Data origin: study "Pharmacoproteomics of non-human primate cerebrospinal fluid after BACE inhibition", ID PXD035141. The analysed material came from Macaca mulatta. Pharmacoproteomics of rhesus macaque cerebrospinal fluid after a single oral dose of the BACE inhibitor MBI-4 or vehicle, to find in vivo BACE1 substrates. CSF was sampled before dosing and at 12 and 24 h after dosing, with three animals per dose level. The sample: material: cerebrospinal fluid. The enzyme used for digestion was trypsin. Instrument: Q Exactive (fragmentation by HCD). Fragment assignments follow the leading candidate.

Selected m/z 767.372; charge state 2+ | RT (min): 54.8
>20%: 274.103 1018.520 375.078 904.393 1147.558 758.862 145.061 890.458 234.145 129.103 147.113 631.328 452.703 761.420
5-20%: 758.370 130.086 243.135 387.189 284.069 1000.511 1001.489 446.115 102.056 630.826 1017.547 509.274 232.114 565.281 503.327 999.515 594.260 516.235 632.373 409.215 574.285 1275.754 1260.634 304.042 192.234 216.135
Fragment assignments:
- 274.103: b(3)
- 1018.520: y(8)
- 1147.558: y(9)
- 758.862: parent-NH3^2
- 145.061: b(2)
- 890.458: y(7)
- 234.145: y(2)
- 129.103: y(1)-H2O
- 147.113: y(1)
- 761.420: y(6)
- 758.370: parent-H2O^2
- 130.086: y(1)-NH3
- 243.135: int(EL)
- 387.189: b(4)
- 1000.511: y(8)-H2O
- 1001.489: y(8)-NH3
- 102.056: imm E
- 630.826: y(10)^2
- 565.281: y(9)-H2O^2
- 503.327: y(4)
- 594.260: b(10)^2
- 516.235: b(5)
- 632.373: y(5)
- 574.285: y(9)^2
- 1260.634: y(10)
- 216.135: y(2)-H2O
Match: SGELEQEEERLSK, probability 99%
Elemental formula: C62H104N18O27
Calculated mass: 1532.7318 Da
Backbone bonds with an ion: 11 of 12
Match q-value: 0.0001
Observed mass: 1532.729 Da
Residues the ladder does not order: S1-G2